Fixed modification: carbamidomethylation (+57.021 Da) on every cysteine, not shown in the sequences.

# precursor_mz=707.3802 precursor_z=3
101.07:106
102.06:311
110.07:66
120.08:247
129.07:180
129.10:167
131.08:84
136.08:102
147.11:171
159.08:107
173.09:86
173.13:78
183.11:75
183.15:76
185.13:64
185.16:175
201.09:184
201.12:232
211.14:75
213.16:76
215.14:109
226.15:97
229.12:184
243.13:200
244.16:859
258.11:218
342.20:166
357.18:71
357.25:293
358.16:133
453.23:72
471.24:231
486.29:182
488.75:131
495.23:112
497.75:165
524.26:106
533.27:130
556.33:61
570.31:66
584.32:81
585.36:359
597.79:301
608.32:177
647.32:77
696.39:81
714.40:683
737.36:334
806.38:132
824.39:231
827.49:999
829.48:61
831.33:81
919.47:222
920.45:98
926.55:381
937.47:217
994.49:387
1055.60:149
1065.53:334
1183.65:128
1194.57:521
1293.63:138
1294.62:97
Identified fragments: 147.11 y1 | 244.16 y2 | 357.25 y3 | 486.29 y4 | 585.36 y5 | 714.40 y6 | 827.49 y7 | 926.55 y8 | 1055.60 y9 | 1183.65 y11 | 159.08 b2 | 495.23 b5 | 608.32 b6 | 737.36 b7 | 824.39 b8 | 937.47 b9 | 994.49 b10 | 497.75 b10++ | 1065.53 b11 | 533.27 b11++ | 1194.57 b12 | 597.79 b12++ | 1293.63 b13 | 647.32 b13++ | 129.10 y1-H2O | 226.15 y2-H2O | 696.39 y6-H2O | 806.38 b8-H2O | 919.47 b9-H2O | 488.75 b10-H2O++ | 524.26 b11-H2O++ | 131.08 a2 | 129.07 int GA | 173.09 int AE-CO | 173.13 int SL-CO | 183.11 int SL-H2O | 183.15 int LP-CO | 185.16 int VI-CO | 201.09 int AE | 201.12 int SL | 211.14 int LP | 213.16 int VI | 215.14 int LE-CO | 229.12 int EV | 243.13 int LE | 258.11 int GAE | 342.20 int EVI | 357.18 int GAEV | 358.16 int EVE | 471.24 int EVIE | 101.07 imm. Q | 102.06 imm. E | 110.07 imm. H
Best candidate: SAAQHLESLGAEVIEVELPK
ID confidence: 99%
Modifications: none
Chemical formula: C93H154N24O32
Precursor mass error: +1.3 ppm
Share of listed intensity explained: 92%
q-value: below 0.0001
Neutral mass: 2119.119 Da

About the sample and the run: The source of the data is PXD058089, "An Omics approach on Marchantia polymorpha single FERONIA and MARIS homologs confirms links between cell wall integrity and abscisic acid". The sample under study is from Marchantia polymorpha. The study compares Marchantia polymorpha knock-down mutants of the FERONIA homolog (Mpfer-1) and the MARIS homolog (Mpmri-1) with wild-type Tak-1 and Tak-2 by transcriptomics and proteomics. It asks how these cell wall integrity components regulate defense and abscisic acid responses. Experimental condition: run type: fraction series; material: thallus with rhizoids; pooled conditions: Tak-1, Tak-2, Mpfer-1, Mpmri-1; extract: strong cation exchange fractionation; fraction: SCX fraction 8. The digesting enzyme was trypsin. Note that the data were acquired on Q Exactive Plus with HCD fragmentation.